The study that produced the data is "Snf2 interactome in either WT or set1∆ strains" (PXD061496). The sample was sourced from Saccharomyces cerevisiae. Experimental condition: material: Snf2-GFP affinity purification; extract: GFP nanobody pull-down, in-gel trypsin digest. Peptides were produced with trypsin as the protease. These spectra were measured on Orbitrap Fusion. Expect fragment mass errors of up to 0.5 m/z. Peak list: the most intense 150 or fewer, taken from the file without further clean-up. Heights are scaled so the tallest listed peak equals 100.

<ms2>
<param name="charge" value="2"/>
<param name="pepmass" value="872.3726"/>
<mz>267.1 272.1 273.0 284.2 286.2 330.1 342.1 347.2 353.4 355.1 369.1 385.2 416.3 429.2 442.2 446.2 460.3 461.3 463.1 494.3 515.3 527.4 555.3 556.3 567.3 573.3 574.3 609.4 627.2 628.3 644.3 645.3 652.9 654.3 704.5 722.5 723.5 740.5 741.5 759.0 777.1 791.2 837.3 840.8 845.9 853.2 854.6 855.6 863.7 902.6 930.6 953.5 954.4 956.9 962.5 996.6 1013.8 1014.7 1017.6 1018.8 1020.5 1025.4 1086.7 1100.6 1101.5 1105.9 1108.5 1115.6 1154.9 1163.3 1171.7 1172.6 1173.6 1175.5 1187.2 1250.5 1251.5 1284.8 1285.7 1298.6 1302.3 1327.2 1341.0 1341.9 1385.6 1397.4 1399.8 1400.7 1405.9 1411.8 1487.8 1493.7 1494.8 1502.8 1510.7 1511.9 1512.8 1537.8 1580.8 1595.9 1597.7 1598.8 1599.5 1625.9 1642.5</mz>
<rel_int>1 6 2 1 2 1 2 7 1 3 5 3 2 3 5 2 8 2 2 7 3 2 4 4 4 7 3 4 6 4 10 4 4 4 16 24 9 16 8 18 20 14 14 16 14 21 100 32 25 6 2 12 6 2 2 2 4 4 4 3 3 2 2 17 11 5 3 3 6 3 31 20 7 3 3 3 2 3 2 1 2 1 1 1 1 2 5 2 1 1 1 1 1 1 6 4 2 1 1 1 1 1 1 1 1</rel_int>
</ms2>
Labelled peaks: {"347.2": "y(3)", "442.2": "b(4)-H2O", "460.3": "b(4)", "461.3": "b(4) 13C", "494.3": "y(4)", "555.3": "b(5)-H2O", "573.3": "b(5)", "574.3": "b(5) 13C", "609.4": "y(5)", "644.3": "b(6)", "645.3": "b(6) 13C", "791.2": "b(7)", "837.3": "y(14)^2", "863.7": "precursor-H2O^2", "953.5": "y(8)", "954.4": "y(8) 13C", "1020.5": "b(9)", "1100.6": "y(9)", "1101.5": "y(9) 13C", "1171.7": "y(10)", "1172.6": "y(10) 13C", "1250.5": "b(11)", "1251.5": "b(11) 13C", "1284.8": "y(11)", "1285.7": "y(11) 13C", "1399.8": "y(12)", "1400.7": "y(12) 13C", "1510.7": "b(13)"}
Interpretation: AD[+57.0215]TDLAM[+15.9949]NDDDFLSK
Estimated confidence: low
Lower-ranked matches: [+57.0215]-ADTDLAM[+15.9949]NDDDFLSK, very low; ADTD[+57.0215]LAM[+15.9949]NDDDFLSK, very low
Observed mass: 1742.731 Da